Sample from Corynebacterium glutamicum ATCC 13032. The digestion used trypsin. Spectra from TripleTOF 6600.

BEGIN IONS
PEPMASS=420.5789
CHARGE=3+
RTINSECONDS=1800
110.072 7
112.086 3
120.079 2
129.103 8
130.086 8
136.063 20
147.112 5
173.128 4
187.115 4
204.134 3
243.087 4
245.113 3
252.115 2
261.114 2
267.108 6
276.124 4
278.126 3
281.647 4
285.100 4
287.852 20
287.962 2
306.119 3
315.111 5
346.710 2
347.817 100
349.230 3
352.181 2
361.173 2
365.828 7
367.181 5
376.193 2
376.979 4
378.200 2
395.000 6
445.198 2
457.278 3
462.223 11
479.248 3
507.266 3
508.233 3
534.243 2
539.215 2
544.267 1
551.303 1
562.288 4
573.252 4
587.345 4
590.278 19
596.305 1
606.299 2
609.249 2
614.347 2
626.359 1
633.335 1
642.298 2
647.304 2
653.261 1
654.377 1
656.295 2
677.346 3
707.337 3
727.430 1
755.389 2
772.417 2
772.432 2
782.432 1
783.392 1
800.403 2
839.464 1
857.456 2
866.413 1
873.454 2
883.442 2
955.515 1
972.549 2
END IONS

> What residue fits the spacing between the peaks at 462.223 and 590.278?
Gap 128.055: glutamine (Q), residue mass 128.059.

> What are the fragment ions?
147.112 → y(1) +K
306.119 → b(3) +[Gln->pyro-Glu]-QGH
462.223 → b(4) +R
590.278 → b(5) +Q
129.103 → y(1)-H2O
130.086 → y(1)-NH3
445.198 → b(4)-NH3
573.252 → b(5)-NH3
783.392 → b(7)-NH3
278.126 → a(3)
110.072 → immonium H
112.086 → immonium R-NH3

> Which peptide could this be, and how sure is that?
[Gln->pyro-Glu]-QGHRQPLTVLK
ID confidence: 99%

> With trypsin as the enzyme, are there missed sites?
Missed sites: 1, after R4.

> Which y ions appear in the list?
y1.

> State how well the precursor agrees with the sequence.
Referenced to the computed m/z of 420.5788, the error is +0.2 ppm.